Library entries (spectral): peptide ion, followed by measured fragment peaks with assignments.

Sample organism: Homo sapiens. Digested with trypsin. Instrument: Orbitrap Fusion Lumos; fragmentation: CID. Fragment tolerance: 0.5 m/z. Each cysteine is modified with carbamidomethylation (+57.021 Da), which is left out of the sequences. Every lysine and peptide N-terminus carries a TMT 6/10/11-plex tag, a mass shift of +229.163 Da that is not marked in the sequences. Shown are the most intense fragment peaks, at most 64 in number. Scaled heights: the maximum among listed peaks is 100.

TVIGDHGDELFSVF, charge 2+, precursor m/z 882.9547
430.34  1
512.71  6
543.34  2 <b3+>
558.25  1
563.42  1
567.36  2
568.21  1
577.28  16 <b9++>
619.79  5
624.80  2
633.85  42 <b10++>
635.11  1
693.36  11
698.44  4
707.39  49 <b11++>
715.37  4 <b5+>
727.92  1
732.88  3
735.56  1
736.74  3
741.88  78 <b12-H2O++>
743.14  2
750.86  29 <b12++>
751.71  2
777.45  7
782.45  4
786.41  7
787.32  1
791.50  100 <b13-H2O++>
800.52  11 <b13++>
851.30  2
852.47  5 <b6+>
865.12  2
873.97  4 <parent-H2O++>
1024.67  3 <b8+>
1050.54  2 <y9+>
1133.77  1
1138.28  1
1153.52  2 <b9+>
1266.66  4 <b10+>
1267.63  1 <b10+ 13C>
1413.75  1 <b11+>
Certainty: confident

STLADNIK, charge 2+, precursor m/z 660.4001
230.20  13
317.25  7 <b1+>
374.27  3
376.31  28 <y1+>
377.10  3
390.34  3 <a2+>
400.36  3 <b2-H2O+>
418.21  10 <b2+>
451.56  7
487.32  3
489.32  9 <y2+>
490.34  42
491.38  10
503.33  6 <a3+>
508.04  7
513.30  3 <b3-H2O+>
531.29  18 <b3+>
572.17  5
572.91  10
575.28  3
581.98  4
583.35  3
586.47  4 <y3-NH3+>
602.41  15 <b4+>
603.41  82 <y3+>
604.44  10 <y3+ 13C>
614.31  5
615.37  3
619.32  3
620.38  3
624.95  8
628.42  7
629.75  17
632.25  4
633.43  5
636.33  3
638.57  23
642.68  19
645.41  6
648.59  41
651.56  55 <parent-H2O++>
665.28  10
693.98  4
703.44  3
717.37  82 <b5+>
718.54  26
727.74  5
736.33  100
789.45  25 <y5+>
817.32  4
831.49  15 <b6+>
902.72  16 <y6+>
916.66  3 <a7+>
944.69  16 <b7+>
946.46  4
962.58  5
1003.78  13 <y7+>
1090.85  16
1144.57  4
1145.60  3
1147.59  3
1162.70  39
1163.92  17
1165.89  35
Certainty: confident

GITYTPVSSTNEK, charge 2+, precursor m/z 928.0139
287.22  6 <b1+>
372.26  8 <a2+>
376.29  10 <y1+>
400.27  13 <b2+>
457.27  5
473.32  2 <a3+>
483.29  3 <b3-H2O+>
501.34  17 <b3+>
505.30  4 <y2+>
619.37  6 <y3+>
620.35  4
636.40  10 <a4+>
646.30  7 <b4-H2O+>
663.56  2
664.36  28 <b4+>
665.39  3 <b4+ 13C>
720.36  6 <y4+>
721.41  15
737.43  11 <a5+>
747.44  4 <b5-H2O+>
765.49  61 <b5+>
807.45  10 <y5+>
848.78  2
849.46  3
850.70  3
862.05  2
876.54  2 <y6-H2O+>
894.60  22 <y6+>
896.89  2
897.59  3
906.05  30
910.22  6
919.21  17 <parent-H2O++>
933.48  2
961.68  12 <b7+>
993.73  3
1048.82  7
1072.57  4 <y8-H2O+>
1073.73  3 <y8-H2O+ 13C>
1089.94  4
1090.81  100 <y8+>
1117.76  2
1135.65  2 <b9+>
1147.87  4
1173.62  2 <y9-H2O+>
1191.86  34 <y9+>
1236.69  2 <b10+>
1350.69  3 <b11+>
1354.74  14 <y10+>
1355.95  3
1437.86  2 <y11-H2O+>
1455.76  21 <y11+>
1456.79  4 <y11+ 13C>
1479.74  11 <b12+>
1480.73  3 <b12+ 13C>
1497.70  3
1568.84  3 <y12+>
1625.89  6
1679.89  3
1696.93  17
1697.88  14
1698.84  5
1699.88  8
1701.09  9
Certainty: confident